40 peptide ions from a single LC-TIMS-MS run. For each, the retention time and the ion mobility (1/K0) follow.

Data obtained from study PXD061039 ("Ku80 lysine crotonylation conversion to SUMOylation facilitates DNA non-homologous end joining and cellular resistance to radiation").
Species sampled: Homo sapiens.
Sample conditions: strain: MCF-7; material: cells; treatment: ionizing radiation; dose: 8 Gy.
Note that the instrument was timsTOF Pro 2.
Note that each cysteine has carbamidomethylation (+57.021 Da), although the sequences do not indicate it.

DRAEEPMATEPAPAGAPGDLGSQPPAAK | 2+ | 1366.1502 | 30.2 min | 1.324
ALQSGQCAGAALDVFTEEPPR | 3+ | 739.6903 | 52.6 min | 1.031
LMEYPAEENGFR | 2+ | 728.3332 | 31.3 min | 0.999
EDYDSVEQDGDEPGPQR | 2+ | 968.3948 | 15.5 min | 1.103
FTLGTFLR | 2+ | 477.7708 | 55.3 min | 0.840
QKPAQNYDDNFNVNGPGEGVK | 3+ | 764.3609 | 20.2 min | 0.907
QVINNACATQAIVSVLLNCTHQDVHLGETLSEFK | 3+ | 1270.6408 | 81.9 min | 1.198
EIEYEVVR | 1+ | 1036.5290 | 21.2 min | 1.074
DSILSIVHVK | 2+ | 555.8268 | 44.3 min | 0.909
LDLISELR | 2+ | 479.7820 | 49.6 min | 0.850
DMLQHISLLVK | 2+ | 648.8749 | 54.3 min | 0.985
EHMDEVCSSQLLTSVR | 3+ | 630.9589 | 33.4 min | 0.868
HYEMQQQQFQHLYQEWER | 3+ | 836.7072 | 42.9 min | 0.953
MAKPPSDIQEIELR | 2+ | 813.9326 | 32.0 min | 1.062
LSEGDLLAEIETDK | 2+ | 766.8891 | 60.6 min | 1.050
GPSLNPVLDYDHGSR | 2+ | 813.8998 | 29.2 min | 1.081
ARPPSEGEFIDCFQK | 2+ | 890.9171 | 31.2 min | 1.104
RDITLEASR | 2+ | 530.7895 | 7.1 min | 0.891
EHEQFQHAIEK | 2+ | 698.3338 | 5.7 min | 0.999
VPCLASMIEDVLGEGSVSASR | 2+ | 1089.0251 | 85.9 min | 1.227
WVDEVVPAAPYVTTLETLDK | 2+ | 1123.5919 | 78.9 min | 1.258
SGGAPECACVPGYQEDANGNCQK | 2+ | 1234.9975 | 18.0 min | 1.220
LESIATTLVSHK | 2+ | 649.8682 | 25.8 min | 1.002
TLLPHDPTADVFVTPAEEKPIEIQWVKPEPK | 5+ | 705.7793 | 63.3 min | 1.009
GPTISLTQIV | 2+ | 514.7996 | 67.4 min | 0.854
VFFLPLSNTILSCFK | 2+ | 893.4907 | 86.2 min | 1.150
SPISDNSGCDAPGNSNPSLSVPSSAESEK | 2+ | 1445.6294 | 30.1 min | 1.337
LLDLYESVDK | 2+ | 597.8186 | 41.9 min | 0.918
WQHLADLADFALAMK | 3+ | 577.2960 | 72.6 min | 0.822
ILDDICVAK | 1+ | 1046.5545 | 29.7 min | 1.196
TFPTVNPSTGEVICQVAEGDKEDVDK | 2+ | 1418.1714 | 51.4 min | 1.359
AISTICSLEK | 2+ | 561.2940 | 22.1 min | 0.888
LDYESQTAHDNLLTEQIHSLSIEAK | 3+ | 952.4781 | 54.0 min | 1.134
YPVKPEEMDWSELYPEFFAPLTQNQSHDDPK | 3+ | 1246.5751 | 78.8 min | 1.174
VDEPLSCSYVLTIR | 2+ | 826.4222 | 54.0 min | 1.085
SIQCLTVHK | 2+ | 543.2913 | 7.7 min | 0.866
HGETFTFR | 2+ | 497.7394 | 10.7 min | 0.835
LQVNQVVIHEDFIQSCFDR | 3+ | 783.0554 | 58.5 min | 0.923
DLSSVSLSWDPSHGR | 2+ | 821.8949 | 44.2 min | 1.113
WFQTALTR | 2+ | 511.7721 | 32.7 min | 0.854